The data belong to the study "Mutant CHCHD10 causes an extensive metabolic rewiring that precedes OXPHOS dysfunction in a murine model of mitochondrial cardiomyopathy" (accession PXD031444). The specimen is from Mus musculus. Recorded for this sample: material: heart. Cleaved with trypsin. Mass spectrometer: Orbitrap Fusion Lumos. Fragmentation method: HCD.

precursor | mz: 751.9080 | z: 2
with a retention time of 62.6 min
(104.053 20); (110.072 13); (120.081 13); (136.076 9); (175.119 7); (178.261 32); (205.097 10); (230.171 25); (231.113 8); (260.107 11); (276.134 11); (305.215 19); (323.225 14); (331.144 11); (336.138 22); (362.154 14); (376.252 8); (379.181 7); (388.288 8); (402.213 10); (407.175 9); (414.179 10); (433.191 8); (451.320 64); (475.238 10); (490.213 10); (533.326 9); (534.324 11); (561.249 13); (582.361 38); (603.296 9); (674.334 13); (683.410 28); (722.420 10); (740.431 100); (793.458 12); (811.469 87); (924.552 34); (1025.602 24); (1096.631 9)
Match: FGMAATLAGTMK[+304.2071] [99%]
PTMs: a TMTpro tag on K12 | Formula: C60[13C]7H112N14[15N]2O18S2 | Monoisotopic mass: 1501.7957 Da | Precursor error: +3.8 ppm | Matched intensity: 71% | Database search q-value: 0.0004 | Organism: Mus musculus
Identified fragments:
- 451.320: y1
- 582.361: y2
- 683.410: y3
- 740.431: y4
- 811.469: y5
- 924.552: y6
- 1025.602: y7
- 1096.631: y8
- 205.097: b2
- 336.138: b3
- 407.175: b4
- 722.420: y4-H2O
- 793.458: y5-H2O
- 561.249: b6-H2O
- 674.334: b7-H2O
- 379.181: a4
- 260.107: internal-GMA
- 331.144: internal-GMAA
- 104.053: imm. M
- 120.081: imm. F
- 305.215: cleaved tag